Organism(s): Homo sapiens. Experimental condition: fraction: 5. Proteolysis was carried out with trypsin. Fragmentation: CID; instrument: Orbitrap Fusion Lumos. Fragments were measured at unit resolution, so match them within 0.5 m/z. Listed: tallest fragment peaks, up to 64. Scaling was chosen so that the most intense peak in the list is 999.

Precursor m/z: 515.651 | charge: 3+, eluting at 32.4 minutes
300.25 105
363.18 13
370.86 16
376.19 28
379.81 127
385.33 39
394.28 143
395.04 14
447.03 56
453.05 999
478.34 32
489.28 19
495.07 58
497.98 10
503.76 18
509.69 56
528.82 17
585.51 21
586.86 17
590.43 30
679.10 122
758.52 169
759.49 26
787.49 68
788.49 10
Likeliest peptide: TSPSGK[TMT6plex]PATLK[TMT6plex] (99%)
Matched intensity: 85%; Backbone bonds with an ion: 4 of 10; Species: Homo sapiens; Precursor neutral mass: 1543.931 Da; Order not shown by the fragments: T1-S2, P3-K6, P7-A8, T9-L10
Explained peaks:
| m/z | ion |
|---|---|
| 453.05 | y9+++ |
| 758.52 | y5 |
| 394.28 | b6++ |
| 379.81 | y5++ |
| 679.10 | y9++ |
| 787.49 | b6 |
| 509.69 | parent-H2O+++ |
| 385.33 | b6-H2O++ |
| 478.34 | b8++ |
| 590.43 | y3 |
| 376.19 | y1 |
| 759.49 | y5 M+1 |
| 585.51 | b10++ |
| 788.49 | b6 M+1 |